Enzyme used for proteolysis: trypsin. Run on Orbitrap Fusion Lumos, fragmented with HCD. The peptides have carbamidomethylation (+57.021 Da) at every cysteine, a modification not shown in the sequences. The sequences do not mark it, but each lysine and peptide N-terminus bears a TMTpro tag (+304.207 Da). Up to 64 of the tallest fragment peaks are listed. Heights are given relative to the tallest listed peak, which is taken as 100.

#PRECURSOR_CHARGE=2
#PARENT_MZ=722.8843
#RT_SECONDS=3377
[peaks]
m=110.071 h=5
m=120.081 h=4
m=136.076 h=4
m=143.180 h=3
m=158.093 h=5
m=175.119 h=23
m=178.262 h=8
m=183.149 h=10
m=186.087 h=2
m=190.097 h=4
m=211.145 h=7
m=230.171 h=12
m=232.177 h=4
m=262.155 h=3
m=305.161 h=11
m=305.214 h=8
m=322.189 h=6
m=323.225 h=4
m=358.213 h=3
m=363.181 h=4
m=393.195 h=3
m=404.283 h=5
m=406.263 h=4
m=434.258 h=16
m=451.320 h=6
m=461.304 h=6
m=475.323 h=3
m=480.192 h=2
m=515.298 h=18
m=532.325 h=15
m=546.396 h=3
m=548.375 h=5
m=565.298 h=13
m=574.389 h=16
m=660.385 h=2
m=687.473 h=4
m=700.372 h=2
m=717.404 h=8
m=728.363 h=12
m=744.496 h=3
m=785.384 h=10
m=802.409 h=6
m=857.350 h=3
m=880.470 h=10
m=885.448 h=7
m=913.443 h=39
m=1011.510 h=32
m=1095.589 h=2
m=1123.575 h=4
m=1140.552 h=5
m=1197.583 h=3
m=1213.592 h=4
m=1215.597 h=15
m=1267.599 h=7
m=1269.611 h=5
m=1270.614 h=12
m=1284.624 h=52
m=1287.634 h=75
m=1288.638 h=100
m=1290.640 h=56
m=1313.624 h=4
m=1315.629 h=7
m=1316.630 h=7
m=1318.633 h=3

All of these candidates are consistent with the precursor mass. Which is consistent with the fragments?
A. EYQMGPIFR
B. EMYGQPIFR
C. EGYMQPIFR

B, i.e. EMYGQPIFR. b and y ions with a match: 7 for A, 13 for B and 9 for C.

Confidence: 99%
Peak annotations: {"175.119": "y1", "322.189": "y2", "532.325": "y4", "660.385": "y5", "717.404": "y6", "880.470": "y7", "1011.510": "y8", "434.258": "b1", "565.298": "b2", "728.363": "b3", "785.384": "b4", "913.443": "b5", "1123.575": "b7", "158.093": "y1-NH3", "305.161": "y2-NH3", "515.298": "y4-NH3", "406.263": "a1", "700.372": "a3", "885.448": "a5", "1095.589": "a7", "358.213": "PIF internal", "480.192": "MYGQ internal", "120.081": "F immonium", "136.076": "Y immonium", "305.214": "cleaved tag"}